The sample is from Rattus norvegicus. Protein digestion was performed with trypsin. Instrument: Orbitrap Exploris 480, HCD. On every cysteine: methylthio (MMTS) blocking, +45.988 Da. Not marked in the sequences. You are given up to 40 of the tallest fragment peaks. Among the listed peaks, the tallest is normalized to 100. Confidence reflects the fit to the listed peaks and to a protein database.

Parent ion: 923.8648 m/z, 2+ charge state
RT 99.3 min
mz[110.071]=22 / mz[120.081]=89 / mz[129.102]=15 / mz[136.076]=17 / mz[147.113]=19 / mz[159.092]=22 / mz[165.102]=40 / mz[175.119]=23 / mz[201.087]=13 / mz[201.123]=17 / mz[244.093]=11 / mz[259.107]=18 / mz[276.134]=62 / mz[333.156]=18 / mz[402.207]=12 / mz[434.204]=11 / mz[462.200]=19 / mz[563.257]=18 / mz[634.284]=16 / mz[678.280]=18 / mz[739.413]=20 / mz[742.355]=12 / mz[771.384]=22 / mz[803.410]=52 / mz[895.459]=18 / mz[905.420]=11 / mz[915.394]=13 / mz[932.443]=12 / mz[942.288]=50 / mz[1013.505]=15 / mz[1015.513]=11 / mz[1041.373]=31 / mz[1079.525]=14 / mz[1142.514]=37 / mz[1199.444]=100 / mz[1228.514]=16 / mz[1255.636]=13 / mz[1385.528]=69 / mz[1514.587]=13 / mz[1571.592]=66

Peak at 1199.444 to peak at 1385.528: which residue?
A difference of 186.084 is observed; it matches tryptophan (W), residue mass 186.079.

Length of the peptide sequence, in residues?
Length: 15 residues.

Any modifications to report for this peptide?
No, nothing to report.

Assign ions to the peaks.
175.119 -> y1, 563.257 -> y4, 678.280 -> y5, 1041.373 -> y8, 1199.444 -> y10, 1385.528 -> y11, 1571.592 -> y13, 276.134 -> b2, 333.156 -> b3, 462.200 -> b4, 905.420 -> b8, 259.107 -> b2-NH3, 434.204 -> a4, 201.123 -> int TV, 120.081 -> imm(F), 159.092 -> imm(W)

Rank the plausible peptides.
FQGEWGTVCDDSWDR
Match confidence: very high, 99%
Competing matches: none found

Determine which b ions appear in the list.
b2, b3, b4 and b8.

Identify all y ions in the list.
y1, y4, y5, y8, y10, y11 and y13.

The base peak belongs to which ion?
The ion at m/z 1199.444 is y10, corresponding to the last 10 residues (GTVCDDSWDR), charge 1+.